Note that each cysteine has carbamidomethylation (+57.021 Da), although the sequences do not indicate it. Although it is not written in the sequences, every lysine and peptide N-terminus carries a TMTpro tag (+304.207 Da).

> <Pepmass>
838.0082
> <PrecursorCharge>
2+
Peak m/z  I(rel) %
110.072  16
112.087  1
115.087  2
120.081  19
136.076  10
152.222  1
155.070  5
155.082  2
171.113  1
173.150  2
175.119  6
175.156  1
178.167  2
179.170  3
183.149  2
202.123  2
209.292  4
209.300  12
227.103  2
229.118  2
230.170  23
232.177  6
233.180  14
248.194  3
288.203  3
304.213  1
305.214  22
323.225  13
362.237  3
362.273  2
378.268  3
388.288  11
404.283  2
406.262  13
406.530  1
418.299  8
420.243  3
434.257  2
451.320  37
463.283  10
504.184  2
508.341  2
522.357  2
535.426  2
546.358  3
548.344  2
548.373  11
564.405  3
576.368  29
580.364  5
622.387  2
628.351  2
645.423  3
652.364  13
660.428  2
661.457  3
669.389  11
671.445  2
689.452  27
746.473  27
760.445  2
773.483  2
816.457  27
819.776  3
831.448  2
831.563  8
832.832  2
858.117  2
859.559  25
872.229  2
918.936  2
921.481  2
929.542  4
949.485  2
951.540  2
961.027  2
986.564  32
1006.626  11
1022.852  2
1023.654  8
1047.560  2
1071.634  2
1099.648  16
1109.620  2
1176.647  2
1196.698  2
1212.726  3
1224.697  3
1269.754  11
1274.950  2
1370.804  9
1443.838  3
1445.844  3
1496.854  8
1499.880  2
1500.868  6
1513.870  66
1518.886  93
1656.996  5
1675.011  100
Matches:
#1 TGLLGIFW(diox)K (0.90)
Elemental formula: C68[13C]14H129N13[15N]4O19
Calculated monoisotopic mass: 1674.0002 Da
Intensity explained: 52%
Protein: Protein kish (TMEM167A, A0A9F2R166)
Residues: 37-45
Residues whose order the peaks leave open: none
Peak annotations:
451.320: y1
669.389: y2
816.457: y3
929.542: y4
986.564: y5
1099.648: y6
1212.726: y7
1269.754: y8
406.262: b1
463.283: b2
576.368: b3
689.452: b4
746.473: b5
859.559: b6
1006.626: b7
1224.697: b8
652.364: y2-NH3
671.445: b4-H2O
378.268: a1
548.373: a3
661.457: a4
831.563: a6
1196.698: a8
1675.011: parent
120.081: imm(F)
305.214: intact tag

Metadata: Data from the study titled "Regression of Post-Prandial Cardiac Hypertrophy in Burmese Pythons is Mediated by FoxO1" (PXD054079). Organism of origin: Python bivittatus. Conditions of this sample: material: heart ventricle tissue; mixed: pooled feeding timepoints (TMT multiplex). The digesting enzyme was trypsin. Acquisition instrument: Q Exactive HF-X. The software merged each recognised isotope cluster into one peak at charge 1.